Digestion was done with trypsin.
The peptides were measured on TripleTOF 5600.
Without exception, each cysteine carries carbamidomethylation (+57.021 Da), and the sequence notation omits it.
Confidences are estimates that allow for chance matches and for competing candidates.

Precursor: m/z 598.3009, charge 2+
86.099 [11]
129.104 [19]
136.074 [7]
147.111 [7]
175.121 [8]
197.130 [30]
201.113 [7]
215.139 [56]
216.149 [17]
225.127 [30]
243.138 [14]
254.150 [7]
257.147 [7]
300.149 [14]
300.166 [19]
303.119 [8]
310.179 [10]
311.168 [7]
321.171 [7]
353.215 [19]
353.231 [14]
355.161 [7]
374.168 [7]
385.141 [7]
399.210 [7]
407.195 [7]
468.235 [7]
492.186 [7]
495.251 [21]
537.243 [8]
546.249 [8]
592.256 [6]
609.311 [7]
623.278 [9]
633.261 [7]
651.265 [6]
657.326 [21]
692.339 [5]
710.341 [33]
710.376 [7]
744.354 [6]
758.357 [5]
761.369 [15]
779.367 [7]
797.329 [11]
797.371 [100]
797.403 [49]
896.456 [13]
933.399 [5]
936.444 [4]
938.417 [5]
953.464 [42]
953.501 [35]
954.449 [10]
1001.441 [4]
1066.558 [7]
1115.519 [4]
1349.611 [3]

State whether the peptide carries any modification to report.
Nope.

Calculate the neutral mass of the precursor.
Taking the proton mass 1.00728 off the m/z and then multiplying by 2 gives 1194.587 Da.

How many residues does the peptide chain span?
11 residues long.

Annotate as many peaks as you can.
y(1) +K	147.111
y(2) +Y	310.179
y(4) +AN	495.251
y(5) +N	609.311
y(6) +T	710.341
y(7) +S	797.371
y(8) +V	896.456
y(9) +G	953.464
y(10) +L	1066.558
b(2) +EL	243.138
y(3)-NH3	407.195
y(6)-H2O	692.339
y(7)-H2O	779.367
y(9)-NH3	936.444
y(9)-H2O 2+	468.235
b(2)-H2O	225.127
a(2)	215.139
int. STNA	374.168
L/I immonium	86.099
Y immonium	136.074

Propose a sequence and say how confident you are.
ELGVSTNANYK
Match confidence: 0.99

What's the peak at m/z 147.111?
Assignment for m/z 147.111: y(1), i.e. the last residue (K), charge 1+.